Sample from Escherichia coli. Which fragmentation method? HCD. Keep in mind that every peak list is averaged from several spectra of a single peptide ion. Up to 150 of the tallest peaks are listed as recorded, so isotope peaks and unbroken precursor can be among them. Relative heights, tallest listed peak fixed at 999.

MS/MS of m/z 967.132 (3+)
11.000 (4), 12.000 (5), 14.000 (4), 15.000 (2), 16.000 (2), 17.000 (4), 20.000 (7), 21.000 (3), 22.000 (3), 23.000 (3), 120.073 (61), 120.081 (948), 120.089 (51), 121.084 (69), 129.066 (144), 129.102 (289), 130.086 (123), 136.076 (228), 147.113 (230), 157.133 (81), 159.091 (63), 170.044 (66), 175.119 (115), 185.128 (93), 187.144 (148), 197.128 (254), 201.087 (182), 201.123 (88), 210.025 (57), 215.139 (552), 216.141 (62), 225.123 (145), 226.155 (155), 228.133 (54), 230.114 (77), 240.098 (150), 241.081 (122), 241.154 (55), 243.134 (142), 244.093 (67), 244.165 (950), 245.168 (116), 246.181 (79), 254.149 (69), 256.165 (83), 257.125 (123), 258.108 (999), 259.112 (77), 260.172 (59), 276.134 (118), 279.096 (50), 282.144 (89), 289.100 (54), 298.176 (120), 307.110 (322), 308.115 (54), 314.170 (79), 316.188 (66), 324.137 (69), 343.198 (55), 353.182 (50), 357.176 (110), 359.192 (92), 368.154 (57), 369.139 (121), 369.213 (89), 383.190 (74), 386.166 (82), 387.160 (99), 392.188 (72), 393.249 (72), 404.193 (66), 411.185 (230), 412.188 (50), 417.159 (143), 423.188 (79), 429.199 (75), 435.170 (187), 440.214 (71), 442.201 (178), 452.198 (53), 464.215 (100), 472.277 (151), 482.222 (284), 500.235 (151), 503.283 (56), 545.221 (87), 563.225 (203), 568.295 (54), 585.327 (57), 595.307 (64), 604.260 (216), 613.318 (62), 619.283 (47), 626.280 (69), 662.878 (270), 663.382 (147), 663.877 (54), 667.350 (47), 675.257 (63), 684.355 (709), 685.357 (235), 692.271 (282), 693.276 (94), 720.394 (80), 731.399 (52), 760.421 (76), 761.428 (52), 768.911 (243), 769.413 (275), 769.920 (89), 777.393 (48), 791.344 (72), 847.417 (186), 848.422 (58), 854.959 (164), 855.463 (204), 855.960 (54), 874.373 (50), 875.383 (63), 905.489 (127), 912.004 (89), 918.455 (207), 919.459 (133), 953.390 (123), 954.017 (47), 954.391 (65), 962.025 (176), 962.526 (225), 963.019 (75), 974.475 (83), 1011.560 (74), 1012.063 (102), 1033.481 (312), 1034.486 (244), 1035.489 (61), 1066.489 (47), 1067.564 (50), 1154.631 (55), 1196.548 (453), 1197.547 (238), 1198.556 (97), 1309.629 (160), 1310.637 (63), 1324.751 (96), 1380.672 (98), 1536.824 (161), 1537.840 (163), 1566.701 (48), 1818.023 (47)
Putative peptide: M(+15.99)GLKWTDSREIGEALYDAYPDIDPK
Assignment confidence: weak, 45%
Next best: M(+15.99)GLKWTDSREIGEALYDAYPDLDPK (weak, 45%)
Peaks accounted for under the best match:
ion	m/z
y1-18	129.102
y1-17	130.086
Y immonium	136.076
y1	147.113
W immonium	159.091
y2-18	226.155
GEA-18 internal	240.098
y2	244.165
y2 iso1	245.168
b3-64	254.149
GEA internal	258.108
GEA internal iso1	259.112
EAL internal	314.170
y3	359.192
LYD internal	392.188
EIGE internal	429.199
y4	472.277
y6	684.355
y6 iso1	685.357
y7	847.417
y7 iso1	848.422
y8	918.455
y8 iso1	919.459
y17-17^2	974.475
y9	1033.481
y9 iso1	1034.486
y9 iso2	1035.489
y10	1196.548
y10 iso1	1197.547
y10 iso2	1198.556
y11	1309.629
y11 iso1	1310.637
y12	1380.672